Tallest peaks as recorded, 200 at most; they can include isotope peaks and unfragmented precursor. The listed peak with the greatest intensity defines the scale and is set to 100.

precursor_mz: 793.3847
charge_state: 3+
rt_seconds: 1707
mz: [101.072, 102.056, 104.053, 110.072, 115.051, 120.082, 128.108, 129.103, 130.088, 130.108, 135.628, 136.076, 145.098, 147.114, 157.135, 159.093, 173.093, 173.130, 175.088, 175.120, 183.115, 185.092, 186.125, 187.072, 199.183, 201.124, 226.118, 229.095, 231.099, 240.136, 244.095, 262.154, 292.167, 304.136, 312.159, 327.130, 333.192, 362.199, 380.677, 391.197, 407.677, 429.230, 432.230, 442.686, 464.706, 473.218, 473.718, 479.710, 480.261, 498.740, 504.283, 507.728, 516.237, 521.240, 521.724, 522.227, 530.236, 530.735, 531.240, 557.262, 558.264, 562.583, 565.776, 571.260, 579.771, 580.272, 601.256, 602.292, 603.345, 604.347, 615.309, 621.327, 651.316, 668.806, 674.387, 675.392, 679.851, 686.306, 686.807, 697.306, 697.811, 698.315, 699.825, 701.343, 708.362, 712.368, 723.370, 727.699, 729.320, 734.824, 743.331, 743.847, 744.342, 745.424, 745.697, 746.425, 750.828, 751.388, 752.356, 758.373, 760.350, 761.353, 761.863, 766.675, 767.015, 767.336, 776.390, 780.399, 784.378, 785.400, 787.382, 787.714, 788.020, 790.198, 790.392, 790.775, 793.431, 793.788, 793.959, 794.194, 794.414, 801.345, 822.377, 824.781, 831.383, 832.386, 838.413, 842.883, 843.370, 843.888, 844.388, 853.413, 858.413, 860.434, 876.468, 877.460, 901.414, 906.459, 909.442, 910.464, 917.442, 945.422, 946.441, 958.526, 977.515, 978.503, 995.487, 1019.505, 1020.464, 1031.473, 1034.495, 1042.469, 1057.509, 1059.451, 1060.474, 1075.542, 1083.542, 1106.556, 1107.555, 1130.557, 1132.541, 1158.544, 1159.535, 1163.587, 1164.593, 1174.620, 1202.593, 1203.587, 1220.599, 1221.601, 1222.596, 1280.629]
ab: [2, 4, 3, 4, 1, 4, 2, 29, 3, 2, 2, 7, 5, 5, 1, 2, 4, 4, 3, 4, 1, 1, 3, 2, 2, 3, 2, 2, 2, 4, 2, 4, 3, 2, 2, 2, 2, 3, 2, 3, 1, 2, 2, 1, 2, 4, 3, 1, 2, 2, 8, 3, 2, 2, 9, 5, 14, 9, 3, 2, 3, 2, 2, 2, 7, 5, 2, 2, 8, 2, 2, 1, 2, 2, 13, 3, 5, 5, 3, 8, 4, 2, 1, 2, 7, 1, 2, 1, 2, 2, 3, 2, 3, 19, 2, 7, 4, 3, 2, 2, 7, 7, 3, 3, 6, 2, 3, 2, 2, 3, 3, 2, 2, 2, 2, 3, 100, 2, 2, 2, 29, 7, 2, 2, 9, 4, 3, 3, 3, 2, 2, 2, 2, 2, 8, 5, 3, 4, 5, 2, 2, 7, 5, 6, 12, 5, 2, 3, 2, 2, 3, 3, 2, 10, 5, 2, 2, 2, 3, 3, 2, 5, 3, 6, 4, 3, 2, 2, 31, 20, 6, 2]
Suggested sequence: TGRNEW(ox)ANNVGGETMAAVIESR
How sure: 90%
Calculated mass: 2377.1081 Da; Error: +10.2 ppm; Share of listed intensity explained: 42%; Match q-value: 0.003; Source protein: Aldehyde ferredoxin oxidoreductase (C3Y92_00790, A0A4V0YQC8); Residues the ladder does not order: T1-N4
Fragment ions: 175.120 y1; 262.154 y2; 391.197 y3; 504.283 y4; 603.345 y5; 674.387 y6; 745.424 y7; 876.468 y8; 977.515 y9; 1106.556 y10; 1163.587 y11; 1220.599 y12; 429.230 b4; 558.264 b5; 760.350 b6; 380.677 b6++; 831.383 b7; 945.422 b8; 473.218 b8++; 1059.451 b9; 530.236 b9++; 1158.544 b10; 579.771 b10++; 480.261 y9-H2O++; 1202.593 y12-H2O; 602.292 y12-NH3++; 708.362 y14-H2O++; 407.677 b7-NH3++; 464.706 b8-NH3++; 521.240 b9-H2O++; 521.724 b9-NH3++; 571.260 b10-NH3++; 743.331 b14-NH3++; 1031.473 a9; 787.382 prec-H2O+++; 115.051 int(GG); 187.072 int(GE); 229.095 int(NN); 231.099 int(ET); 244.095 int(NE); 304.136 int(TMA); 102.056 Imm-E; 104.053 Imm-M; 159.093 Imm-W; 473.718 b8++ isotope; 522.227 b9-NH3++ isotope; 530.735 b9++ isotope; 531.240 b9++ 2nd isotope; 580.272 b10++ isotope; 604.347 y5 isotope; 675.392 y6 isotope; 746.425 y7 isotope; 761.353 b6 isotope; 787.714 prec-H2O+++ isotope; 832.386 b7 isotope; 1107.555 y10 isotope; 1164.593 y11 isotope; 1203.587 y12-H2O isotope; 1221.601 y12 isotope; 1222.596 y12 2nd isotope

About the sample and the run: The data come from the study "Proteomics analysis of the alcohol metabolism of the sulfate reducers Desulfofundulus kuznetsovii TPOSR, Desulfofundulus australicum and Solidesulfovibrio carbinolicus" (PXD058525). The sample: material: cells; genotype: wild type; treatment: electron donor: ethanol; dose: 20 mM; medium: sulfate basal medium with cobalt and vitamin B12; time: mid-exponential phase. Enzymatic digestion was performed using trypsin. The spectra come from Orbitrap Exploris 480, and fragmentation was by HCD.